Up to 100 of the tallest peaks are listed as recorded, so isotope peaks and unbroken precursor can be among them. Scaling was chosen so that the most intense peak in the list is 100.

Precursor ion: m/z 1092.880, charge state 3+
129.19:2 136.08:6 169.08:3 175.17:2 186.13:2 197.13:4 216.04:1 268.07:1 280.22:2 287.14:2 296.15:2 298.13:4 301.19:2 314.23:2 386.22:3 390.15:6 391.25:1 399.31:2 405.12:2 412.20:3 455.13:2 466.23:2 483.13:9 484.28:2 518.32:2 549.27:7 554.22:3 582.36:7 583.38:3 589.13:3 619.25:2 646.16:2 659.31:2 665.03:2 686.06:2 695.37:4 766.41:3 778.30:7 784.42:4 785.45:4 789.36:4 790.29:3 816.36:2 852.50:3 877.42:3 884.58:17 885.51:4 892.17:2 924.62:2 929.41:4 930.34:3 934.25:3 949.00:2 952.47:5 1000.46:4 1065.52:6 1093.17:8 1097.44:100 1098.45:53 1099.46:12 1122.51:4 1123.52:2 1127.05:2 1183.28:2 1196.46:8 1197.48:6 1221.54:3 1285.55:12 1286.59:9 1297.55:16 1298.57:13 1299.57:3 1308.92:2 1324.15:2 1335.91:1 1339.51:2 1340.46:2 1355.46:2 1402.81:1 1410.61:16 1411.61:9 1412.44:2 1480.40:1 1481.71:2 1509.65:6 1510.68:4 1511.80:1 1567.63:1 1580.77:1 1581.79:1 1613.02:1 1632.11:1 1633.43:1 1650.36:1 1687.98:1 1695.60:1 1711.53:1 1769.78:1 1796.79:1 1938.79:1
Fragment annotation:
| m/z | ion |
|---|---|
| 175.17 | y1 +R |
| 390.15 | y3 +SQ |
| 619.25 | y5 +ND |
| 766.41 | y6 +F |
| 929.41 | y7 +Y |
| 1000.46 | y8 +A |
| 1097.44 | y9 +P |
| 549.27 | y9^2+ |
| 1196.46 | y10 +V |
| 1297.55 | y11 +T |
| 1410.61 | y12 +I |
| 1509.65 | y13 +V |
| 1580.77 | y14 +A |
| 1065.52 | y19^2+ |
| 1285.55 | b11 |
| 1481.71 | b13 +PV |
| 884.58 | b16^2+ +TNA |
| 136.08 | Y immonium |
| 391.25 | y3 M+1 |
| 930.34 | y7 M+1 |
| 1098.45 | y9 M+1 |
| 1197.48 | y10 M+1 |
| 1286.59 | b11 M+1 |
| 1298.57 | y11 M+1 |
| 1411.61 | y12 M+1 |
| 1510.68 | y13 M+1 |
| 1581.79 | y14 M+1 |
Best hit: MK[Acetyl]EIAEAYLGHPVTNAVITVPAYFNDSQR
Confidence: fair, 75%
Other possibilities: none close
Neutral mass: 3275.618 Da

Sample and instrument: Digestion enzyme: trypsin. Instrument = Orbitrap Fusion; fragmentation = HCD. MS2 resolution: low (0.5 m/z tolerance).